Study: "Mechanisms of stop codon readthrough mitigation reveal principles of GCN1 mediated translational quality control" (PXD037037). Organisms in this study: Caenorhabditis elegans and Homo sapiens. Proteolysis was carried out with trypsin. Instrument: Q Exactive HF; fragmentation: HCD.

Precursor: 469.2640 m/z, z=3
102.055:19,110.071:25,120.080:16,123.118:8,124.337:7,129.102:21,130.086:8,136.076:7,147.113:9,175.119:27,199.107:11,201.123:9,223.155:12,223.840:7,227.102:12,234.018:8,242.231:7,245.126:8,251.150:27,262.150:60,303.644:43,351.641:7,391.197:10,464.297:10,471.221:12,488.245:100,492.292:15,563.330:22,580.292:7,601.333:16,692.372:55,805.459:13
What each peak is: [(102.055, "imm E"), (110.071, "imm H"), (175.119, "y1"), (199.107, "internal-PE-28"), (223.155, "a2"), (227.102, "internal-PE"), (245.126, "y2-17"), (251.150, "b2"), (262.150, "y2"), (391.197, "y3"), (464.297, "a5"), (471.221, "y4-17"), (488.245, "y4"), (492.292, "b5"), (563.330, "b6"), (601.333, "y5"), (692.372, "b7"), (805.459, "b8")]
Sequence: HLAGLAELLPESR, near certain, 99%
Mods: none
Calculated monoisotopic mass: 1404.7725 Da
Precursor error: -1.7 ppm
Matched intensity: 73%
Protein: Midasin (MDN1, Q9NU22)
Location: 3142-3154
Protein's organism: Homo sapiens
Observed mass: 1404.770 Da
Order not fixed by the main ion series: H1-L2, A3-L5